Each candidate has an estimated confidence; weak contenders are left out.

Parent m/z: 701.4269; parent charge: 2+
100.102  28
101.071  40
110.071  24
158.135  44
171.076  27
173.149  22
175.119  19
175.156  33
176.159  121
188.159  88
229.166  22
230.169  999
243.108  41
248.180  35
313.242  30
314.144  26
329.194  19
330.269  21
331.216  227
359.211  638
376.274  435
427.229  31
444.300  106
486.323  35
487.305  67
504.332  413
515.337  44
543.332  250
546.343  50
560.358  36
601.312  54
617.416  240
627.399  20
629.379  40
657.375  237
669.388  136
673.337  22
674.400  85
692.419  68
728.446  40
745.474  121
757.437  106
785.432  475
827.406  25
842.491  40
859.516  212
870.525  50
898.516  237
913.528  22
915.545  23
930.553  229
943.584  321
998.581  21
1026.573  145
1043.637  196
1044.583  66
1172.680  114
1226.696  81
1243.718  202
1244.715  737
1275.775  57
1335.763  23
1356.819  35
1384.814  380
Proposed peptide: [+229.1629]-ELANQIQK[+229.1629] (almost certain, 99%)
Monoisotopic mass: 1400.8393 Da
Precursor error: -0.0 ppm
Backbone bonds with an ion: 7 of 7
From protein: RNA helicase (NEMVEDRAFT_v1g236387, A7RIU5)
Species: Nematostella vectensis
Fragment ions: [(376.274, "y1"), (504.332, "y2"), (617.416, "y3"), (745.474, "y4"), (859.516, "y5"), (930.553, "y6"), (1043.637, "y7"), (359.211, "b1"), (543.332, "b3"), (657.375, "b4"), (785.432, "b5"), (898.516, "b6"), (1026.573, "b7"), (486.323, "y2-H2O"), (487.305, "y2-NH3"), (728.446, "y4-NH3"), (842.491, "y5-NH3"), (913.528, "y6-NH3"), (331.216, "a1"), (444.300, "a2"), (515.337, "a3"), (629.379, "a4"), (757.437, "a5"), (870.525, "a6"), (998.581, "a7"), (692.419, "parent-H2O^2"), (243.108, "NQ internal"), (314.144, "ANQ internal"), (427.229, "LANQ internal"), (101.071, "Q immonium"), (230.169, "cleaved tag")]

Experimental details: Sample organism: Nematostella vectensis. Conditions of this sample: material: decellularized mesoglea (extracellular matrix). The proteins were cleaved with trypsin. The mass spectrometer was Q Exactive.